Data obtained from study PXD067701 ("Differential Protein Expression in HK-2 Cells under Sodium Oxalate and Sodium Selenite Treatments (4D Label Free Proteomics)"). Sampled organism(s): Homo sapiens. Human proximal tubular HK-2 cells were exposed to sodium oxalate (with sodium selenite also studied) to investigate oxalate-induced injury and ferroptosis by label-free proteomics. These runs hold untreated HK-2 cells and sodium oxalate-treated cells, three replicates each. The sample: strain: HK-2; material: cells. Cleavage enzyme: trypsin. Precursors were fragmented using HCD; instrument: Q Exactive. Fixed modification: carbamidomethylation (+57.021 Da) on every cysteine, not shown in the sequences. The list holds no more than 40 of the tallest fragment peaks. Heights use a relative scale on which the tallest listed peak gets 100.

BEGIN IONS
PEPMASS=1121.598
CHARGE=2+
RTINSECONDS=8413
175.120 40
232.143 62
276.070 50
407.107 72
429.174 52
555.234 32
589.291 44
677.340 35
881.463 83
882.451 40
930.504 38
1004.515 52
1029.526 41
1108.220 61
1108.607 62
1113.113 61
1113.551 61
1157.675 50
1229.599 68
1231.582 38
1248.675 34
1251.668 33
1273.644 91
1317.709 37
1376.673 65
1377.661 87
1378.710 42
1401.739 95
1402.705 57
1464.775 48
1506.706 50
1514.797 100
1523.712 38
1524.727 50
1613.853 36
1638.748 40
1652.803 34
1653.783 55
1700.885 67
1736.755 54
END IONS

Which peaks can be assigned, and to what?
| m/z | ion |
|---|---|
| 175.120 | y1 |
| 232.143 | y2 |
| 429.174 | b4 |
| 589.291 | y5 |
| 930.504 | y8 |
| 1273.644 | y11 |
| 1401.739 | y12 |
| 1514.797 | y13 |
| 1613.853 | y14 |
| 1700.885 | y15 |

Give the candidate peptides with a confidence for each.
NANELSVLKDEVLEVLEDGR (very strong)

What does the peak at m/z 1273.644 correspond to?
m/z 1273.644 is y11: the last 11 residues (DEVLEVLEDGR), charge 1+.

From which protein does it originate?
Epidermal growth factor receptor kinase substrate 8-like protein 2 (EPS8L2, Q9H6S3), residues 507 to 526.

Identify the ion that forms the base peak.
The ion observed at m/z 1514.797 is y13. It represents the last 13 residues (LKDEVLEVLEDGR), charge 1+.

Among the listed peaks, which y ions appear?
y1, y2, y5, y8, y11, y12, y13, y14 and y15.